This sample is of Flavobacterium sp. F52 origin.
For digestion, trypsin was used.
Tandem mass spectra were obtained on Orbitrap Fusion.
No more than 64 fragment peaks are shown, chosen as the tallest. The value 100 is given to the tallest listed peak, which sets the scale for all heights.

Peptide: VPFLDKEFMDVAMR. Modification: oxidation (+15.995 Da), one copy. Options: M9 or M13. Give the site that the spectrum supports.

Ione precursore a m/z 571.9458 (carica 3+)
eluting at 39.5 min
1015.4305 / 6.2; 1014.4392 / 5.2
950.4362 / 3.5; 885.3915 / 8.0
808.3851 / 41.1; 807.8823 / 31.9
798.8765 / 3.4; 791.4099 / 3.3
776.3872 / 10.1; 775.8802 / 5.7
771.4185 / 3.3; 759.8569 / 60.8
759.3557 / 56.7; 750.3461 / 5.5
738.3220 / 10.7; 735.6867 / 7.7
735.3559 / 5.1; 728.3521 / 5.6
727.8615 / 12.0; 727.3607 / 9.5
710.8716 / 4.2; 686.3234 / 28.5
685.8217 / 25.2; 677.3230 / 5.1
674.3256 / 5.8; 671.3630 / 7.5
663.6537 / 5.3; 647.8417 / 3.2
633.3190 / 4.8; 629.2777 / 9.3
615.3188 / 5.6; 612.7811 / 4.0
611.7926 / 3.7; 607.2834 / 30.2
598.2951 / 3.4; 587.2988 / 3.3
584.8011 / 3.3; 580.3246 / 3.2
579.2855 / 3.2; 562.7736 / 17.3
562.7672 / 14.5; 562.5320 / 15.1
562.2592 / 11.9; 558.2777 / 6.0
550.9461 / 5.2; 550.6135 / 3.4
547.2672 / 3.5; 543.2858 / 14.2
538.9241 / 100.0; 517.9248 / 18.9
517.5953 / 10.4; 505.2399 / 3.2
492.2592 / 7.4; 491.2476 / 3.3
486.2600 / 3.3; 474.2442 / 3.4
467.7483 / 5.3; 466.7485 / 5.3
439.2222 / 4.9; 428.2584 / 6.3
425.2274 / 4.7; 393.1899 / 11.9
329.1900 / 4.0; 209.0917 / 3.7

M13 accounts for y3 at 393.1899, y4 at 492.2592 and y5 at 607.2834, which M9 cannot do. The position is M13, as in VPFLDKEFMDVAM[+15.9949]R.

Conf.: 0.99
Annotation: 538.9241 [y13^3]; 759.8569 [y12^2 isotope]; 759.3557 [y12^2]; 808.3851 [y13^2 isotope]; 807.8823 [y13^2]; 607.2834 [y5]; 686.3234 [y11^2 isotope]; 685.8217 [y11^2]; 562.7672 [y9-18^2]; 543.2858 [y5-64]; 727.8615 [y12-64^2 isotope]; 393.1899 [y3]; 738.3220 [y6]; 776.3872 [y13-64^2 isotope]; 727.3607 [y12-64^2]; 629.2777 [y10^2]; 885.3915 [y7]; 492.2592 [y4]; 428.2584 [y4-64]; 674.3256 [y6-64]; 775.8802 [y13-64^2]; 750.3461 [y12-18^2]; 550.9461 [p-64^3 isotope]; 1014.4392 [y8]; 329.1900 [y3-64]; 611.7926 [b10^2]; 950.4362 [y8-64]; 474.2442 [y4-18]; 550.6135 [p-64^3]; 798.8765 [y13-18^2]